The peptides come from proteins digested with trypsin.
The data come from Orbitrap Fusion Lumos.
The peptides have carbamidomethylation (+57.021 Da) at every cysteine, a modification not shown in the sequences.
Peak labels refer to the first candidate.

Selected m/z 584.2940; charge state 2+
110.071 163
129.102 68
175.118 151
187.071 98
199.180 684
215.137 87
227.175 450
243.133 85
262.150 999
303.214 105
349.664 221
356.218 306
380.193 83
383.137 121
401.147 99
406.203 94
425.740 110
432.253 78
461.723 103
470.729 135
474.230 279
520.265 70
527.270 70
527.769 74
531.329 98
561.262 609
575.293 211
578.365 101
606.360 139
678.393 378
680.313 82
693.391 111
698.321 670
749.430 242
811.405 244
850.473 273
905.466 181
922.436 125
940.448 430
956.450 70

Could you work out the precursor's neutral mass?
1166.573 Da, found by subtracting 1.00728 from the m/z and multiplying the difference by 2.

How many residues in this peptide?
It contains 10 residues.

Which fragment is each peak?
y1 +R (175.12); y2 +K (303.21); y3 +E (432.25); y4 +V (531.33); y5 +F (678.39); y6 +A (749.43); y7 +T (850.47); y7^2 (425.74); b2 +EG (187.07); b4-H2O (401.15); p-H2O^2 (575.29)

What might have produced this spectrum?
#1 EGMTAFVEKR: secure
Likely co-fragmented peptide: LIELHSPDSR, charge 2, m/z 583.81; its peaks: b2 (227.18); y2 (262.15); b3 (356.22); y4 (474.23); y5 (561.26); b5 (606.36); b6 (693.39); y6 (698.32); y7 (811.41); b8 (905.47); y8 (940.45)